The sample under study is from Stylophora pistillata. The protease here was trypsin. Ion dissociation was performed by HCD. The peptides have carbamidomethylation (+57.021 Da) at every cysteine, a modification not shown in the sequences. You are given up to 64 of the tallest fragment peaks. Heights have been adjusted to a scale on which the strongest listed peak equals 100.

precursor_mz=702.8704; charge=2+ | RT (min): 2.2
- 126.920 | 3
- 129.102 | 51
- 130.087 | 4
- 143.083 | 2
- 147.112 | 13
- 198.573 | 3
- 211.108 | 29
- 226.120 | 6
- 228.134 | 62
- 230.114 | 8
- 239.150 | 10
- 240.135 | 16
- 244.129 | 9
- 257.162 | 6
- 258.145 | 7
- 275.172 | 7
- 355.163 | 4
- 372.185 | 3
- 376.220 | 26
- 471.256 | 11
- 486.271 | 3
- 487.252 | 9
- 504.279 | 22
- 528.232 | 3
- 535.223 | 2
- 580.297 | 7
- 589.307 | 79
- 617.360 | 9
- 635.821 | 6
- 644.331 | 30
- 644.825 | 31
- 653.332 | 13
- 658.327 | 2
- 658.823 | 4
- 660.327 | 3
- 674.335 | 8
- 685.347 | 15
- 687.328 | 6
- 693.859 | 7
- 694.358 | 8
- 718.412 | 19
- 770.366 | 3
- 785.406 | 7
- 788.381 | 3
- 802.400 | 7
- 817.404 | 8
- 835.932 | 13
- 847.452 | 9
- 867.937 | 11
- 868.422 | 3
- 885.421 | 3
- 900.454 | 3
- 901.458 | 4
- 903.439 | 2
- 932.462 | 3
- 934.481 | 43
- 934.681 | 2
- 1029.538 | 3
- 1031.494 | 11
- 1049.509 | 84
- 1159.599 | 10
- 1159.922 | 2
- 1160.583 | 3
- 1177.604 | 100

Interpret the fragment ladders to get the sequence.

A precursor at m/z 702.8704 with charge 2+ means a neutral mass of 1403.726 Da.

From a start of water plus a proton (19.018), the y ions read from the C-terminal end:
y1 147.112: +128.094 = K
y2 275.172: +128.060 = Q
y3 376.220: +101.048 = T
y4 504.279: +128.059 = Q
y5 617.360: +113.081 = L/I
y6 718.412: +101.052 = T
y7 847.452: +129.040 = E
y8 934.481: +87.029 = S
y9 1049.509: +115.028 = D
y10 1177.604: +128.095 = K
Step from the last y ion to MH+: 227.13 = possibly A + R, or L/I + N, or Q + V

With a proton (1.007) as the starting point, the b ladder from the N-terminus reads:
b2 228.134: +227.127 = possibly A + R, or L/I + N, or Q + V
b4 471.256: +243.122 = possibly D + K, or R + S
b6 687.328: +216.072 = possibly D + T, or E + S
b7 788.381: +101.053 = T
b8 901.458: +113.077 = L/I

What the steps support is [227.127]KDSETLQTQK; they leave the rest open. Read L as L or I.

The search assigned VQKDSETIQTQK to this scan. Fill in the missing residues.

VQ weighs 227.127, for the gap of 227.127.
Peptide mass: 1403.726 Da (calculated).

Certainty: secure
Annotated peaks: y1-H2O (129.102), y1-NH3 (130.087), y1 (147.112), b2-NH3 (211.108), b2 (228.134), int QT (230.114), int KD (244.129), y2-H2O (257.162), y2-NH3 (258.145), y2 (275.172), int QKD (372.185), y3 (376.220), b4 (471.256), y4-H2O (486.271), y4-NH3 (487.252), y4 (504.279), y10-H2O 2+ (580.297), y10 2+ (589.307), y5 (617.360), y11-H2O 2+ (644.331), y11-NH3 2+ (644.825), y11 2+ (653.332), b6 (687.328), precursor-H2O 2+ (693.859), precursor-NH3 2+ (694.358), y6 (718.412), b7-H2O (770.366), b7 (788.381), y7 (847.452), b8 (901.458), y8 (934.481), y9-H2O (1031.494), y9 (1049.509), y10-H2O (1159.599), y10-NH3 (1160.583), y10 (1177.604)